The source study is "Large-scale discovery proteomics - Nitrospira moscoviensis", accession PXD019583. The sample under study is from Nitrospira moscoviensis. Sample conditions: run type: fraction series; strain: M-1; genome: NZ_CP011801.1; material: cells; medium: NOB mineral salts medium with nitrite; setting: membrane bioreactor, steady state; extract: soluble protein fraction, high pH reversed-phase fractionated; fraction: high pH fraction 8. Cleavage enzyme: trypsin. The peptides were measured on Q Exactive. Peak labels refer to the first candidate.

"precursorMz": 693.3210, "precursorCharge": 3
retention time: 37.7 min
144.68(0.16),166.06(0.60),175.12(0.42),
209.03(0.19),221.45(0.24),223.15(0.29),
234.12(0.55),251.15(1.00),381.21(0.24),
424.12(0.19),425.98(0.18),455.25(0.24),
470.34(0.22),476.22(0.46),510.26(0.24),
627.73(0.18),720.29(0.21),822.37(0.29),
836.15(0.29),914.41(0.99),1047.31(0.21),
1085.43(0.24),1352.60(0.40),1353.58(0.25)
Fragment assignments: 175.12 -> y1; 223.15 -> a2; 251.15 -> b2; 476.22 -> internal PSGPH; 510.26 -> y4; 822.37 -> y15^2+; 914.41 -> y17^2+; 1085.43 -> y9; 1352.60 -> y12
Proposed sequence: LHPSGPHPGLSDEEDSTFR
Chance of being right: 90%
Other candidates: none found
Molecular formula: C89H132N26O32 | Error: -4.3 ppm | Backbone bonds with an ion: 6 of 18 | Protein: Uncharacterized protein (NITMOv2_3097, A0A0K2GEW9) | Location: 222-240 | Taxon: Nitrospira moscoviensis | Stretches of unproven order: L1-H2, P3-S4, G5-H7, P8-L10, S11-D15, S16-F18